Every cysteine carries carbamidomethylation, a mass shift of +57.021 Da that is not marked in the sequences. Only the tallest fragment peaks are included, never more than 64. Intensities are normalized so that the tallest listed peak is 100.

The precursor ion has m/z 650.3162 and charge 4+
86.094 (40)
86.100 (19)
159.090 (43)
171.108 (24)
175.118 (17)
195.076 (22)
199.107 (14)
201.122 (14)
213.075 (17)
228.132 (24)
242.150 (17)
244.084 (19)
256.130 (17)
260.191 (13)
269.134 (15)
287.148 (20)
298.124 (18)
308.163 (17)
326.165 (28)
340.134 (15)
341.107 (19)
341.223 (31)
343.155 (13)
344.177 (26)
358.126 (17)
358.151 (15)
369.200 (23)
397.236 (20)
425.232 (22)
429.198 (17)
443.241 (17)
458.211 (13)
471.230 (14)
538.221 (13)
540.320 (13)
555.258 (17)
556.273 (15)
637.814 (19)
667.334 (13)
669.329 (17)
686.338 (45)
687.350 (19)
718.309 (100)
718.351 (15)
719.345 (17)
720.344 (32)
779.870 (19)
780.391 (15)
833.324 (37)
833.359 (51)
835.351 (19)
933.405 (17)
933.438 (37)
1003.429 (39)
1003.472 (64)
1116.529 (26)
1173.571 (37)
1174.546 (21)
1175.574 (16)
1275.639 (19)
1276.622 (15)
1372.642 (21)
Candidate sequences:
- ETLVQDNIQWPTGLAVDYHNER (fairly confident, 90%)
PTMs: none; Monoisotopic mass: 2597.2510 Da; Mass error: -5.9 ppm; Cleavages seen: 10 of 21; Organism: Homo sapiens; Residues the ladder does not order: E1-L3, Q5-D6, N7-P11, A15-V16, D17-Y18, H19-E21
Assigned peaks:
immonium L/I	86.09
immonium W	159.09
y1	175.12
internal GLA	242.15
internal PTG	256.13
y4-H2O(2+)	269.13
b3-H2O	326.17
b3	344.18
b4-H2O	425.23
b4	443.24
y4	555.26
y11(2+)	637.81
b6	686.34
y18(3+)	719.35
y6	833.36
y8	1003.47
y9	1116.53
y10	1173.57
y20-H2O(2+)	1175.57

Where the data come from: The sample was sourced from Homo sapiens. Tryptic digest of 4 µg cell lysate injected directly on a 2 m, 100 µm i.d. monolithic silica C18 capillary column; 8 h gradient at 500 nL/min; TripleTOF 5600; UniProt search, 1% FDR. Digestion of the proteins employed trypsin. Spectrometer: TripleTOF 5600.